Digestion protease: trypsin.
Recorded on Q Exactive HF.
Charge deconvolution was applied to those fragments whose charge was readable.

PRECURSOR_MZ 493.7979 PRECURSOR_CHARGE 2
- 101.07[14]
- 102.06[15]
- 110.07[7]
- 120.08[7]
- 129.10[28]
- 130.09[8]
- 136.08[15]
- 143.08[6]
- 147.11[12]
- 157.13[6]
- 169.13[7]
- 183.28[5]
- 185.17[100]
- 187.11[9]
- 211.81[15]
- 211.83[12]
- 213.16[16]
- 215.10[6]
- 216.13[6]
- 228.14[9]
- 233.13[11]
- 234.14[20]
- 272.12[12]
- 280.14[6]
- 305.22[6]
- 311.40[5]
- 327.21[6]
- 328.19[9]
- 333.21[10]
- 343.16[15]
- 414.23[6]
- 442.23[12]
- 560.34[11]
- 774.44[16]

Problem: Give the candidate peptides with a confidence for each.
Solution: {"LVDVGAVVSK": "confident, 99%"}

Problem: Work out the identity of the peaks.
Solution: {"129.10": "y(1)-H2O", "130.09": "y(1)-NH3", "147.11": "y(1)", "185.17": "a(2)", "187.11": "int(VS)", "213.16": "b(2)", "215.10": "int(VD)", "216.13": "y(2)-H2O", "228.14": "int(VGA)", "234.14": "y(2)", "272.12": "int(DVG)", "328.19": "b(3)", "333.21": "y(3)", "343.16": "int(DVGA)", "560.34": "y(6)", "774.44": "y(8)"}

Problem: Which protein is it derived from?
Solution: Efflux RND transporter periplasmic adaptor subunit (E6A55_07405, A0AAE5ZDU3), residues 79 to 88 (shared; other genes: 1).